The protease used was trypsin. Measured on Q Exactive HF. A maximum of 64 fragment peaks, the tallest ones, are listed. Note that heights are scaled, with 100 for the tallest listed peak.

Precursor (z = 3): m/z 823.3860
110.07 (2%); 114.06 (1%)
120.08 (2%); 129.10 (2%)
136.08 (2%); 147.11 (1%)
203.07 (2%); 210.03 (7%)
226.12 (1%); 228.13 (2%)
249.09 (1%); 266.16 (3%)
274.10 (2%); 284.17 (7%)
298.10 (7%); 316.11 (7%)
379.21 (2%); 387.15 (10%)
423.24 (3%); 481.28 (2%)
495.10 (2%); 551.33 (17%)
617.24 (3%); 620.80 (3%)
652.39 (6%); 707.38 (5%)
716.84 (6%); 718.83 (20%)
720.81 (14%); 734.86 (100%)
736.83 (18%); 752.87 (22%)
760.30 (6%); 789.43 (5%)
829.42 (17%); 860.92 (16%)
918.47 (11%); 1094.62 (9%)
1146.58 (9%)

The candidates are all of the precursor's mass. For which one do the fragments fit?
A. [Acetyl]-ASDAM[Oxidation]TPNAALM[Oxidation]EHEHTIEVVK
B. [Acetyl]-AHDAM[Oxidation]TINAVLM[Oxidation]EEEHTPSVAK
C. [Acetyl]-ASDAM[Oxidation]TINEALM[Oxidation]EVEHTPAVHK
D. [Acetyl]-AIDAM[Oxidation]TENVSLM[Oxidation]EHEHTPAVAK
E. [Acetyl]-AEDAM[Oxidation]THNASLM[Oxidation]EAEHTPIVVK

C. Count of matched b and y ions: 4 for A, 2 for B, 11 for C, 2 for D and 2 for E.

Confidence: 99%
Ion assignments:
110.07,H immonium
114.06,b1
129.10,y1-H2O
147.11,y1
266.16,y2-H2O
274.10,internal SDA
284.17,y2
298.10,b3-H2O
316.11,b3
387.15,b4
551.33,y5
652.39,y6
789.43,y7
860.92,y15++
918.47,y8
1146.58,y10